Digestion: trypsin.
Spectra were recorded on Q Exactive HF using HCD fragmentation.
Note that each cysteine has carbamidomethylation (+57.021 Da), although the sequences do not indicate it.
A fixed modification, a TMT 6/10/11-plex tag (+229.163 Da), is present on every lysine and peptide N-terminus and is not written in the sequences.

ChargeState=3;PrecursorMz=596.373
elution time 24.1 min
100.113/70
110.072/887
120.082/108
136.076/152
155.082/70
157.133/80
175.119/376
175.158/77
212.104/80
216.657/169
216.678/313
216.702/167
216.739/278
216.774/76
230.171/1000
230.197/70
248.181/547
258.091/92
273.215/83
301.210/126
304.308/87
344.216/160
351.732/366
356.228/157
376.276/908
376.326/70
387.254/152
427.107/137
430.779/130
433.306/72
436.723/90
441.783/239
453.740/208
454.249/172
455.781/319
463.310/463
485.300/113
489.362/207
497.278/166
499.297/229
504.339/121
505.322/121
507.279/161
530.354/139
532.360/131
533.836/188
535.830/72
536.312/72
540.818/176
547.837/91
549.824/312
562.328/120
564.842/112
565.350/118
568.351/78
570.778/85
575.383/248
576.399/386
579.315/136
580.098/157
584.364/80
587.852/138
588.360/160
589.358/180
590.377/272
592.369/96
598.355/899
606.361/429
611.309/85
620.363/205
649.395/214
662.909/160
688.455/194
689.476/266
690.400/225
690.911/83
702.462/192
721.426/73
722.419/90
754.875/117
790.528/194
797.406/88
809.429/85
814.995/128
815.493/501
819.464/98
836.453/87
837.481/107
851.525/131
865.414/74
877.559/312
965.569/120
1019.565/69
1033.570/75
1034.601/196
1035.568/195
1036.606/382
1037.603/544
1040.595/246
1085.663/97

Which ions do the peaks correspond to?
- 376.276: y(1)
- 463.310: y(2)
- 576.399: y(3)
- 689.476: y(4)
- 790.528: y(5)
- 877.559: y(6)
- 1085.663: y(8)
- 702.462: b(2)
- 351.732: b(2)++
- 387.254: b(3)++
- 455.781: b(4)++
- 499.297: b(5)++
- 549.824: b(6)++
- 606.361: b(7)++
- 662.909: b(8)++
- 540.818: b(6)-H2O++
- 590.377: prec-H2O+++
- 110.072: H immonium
- 230.171: cleaved tag

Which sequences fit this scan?
KDAHSTLLSK
P(correct): 0.99
Lower-ranked matches: none found

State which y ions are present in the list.
y1, y2, y3, y4, y5, y6 and y8.

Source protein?
Nipsnap homolog 1 (Nipsnap1, A0A8I6ALY8), residues 86 to 95.

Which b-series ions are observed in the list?
b2, b3, b4, b5, b6, b7 and b8.

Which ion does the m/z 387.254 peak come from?
Peak m/z 387.254 -> b(3)++: the first 3 residues (KDA), charge 2+.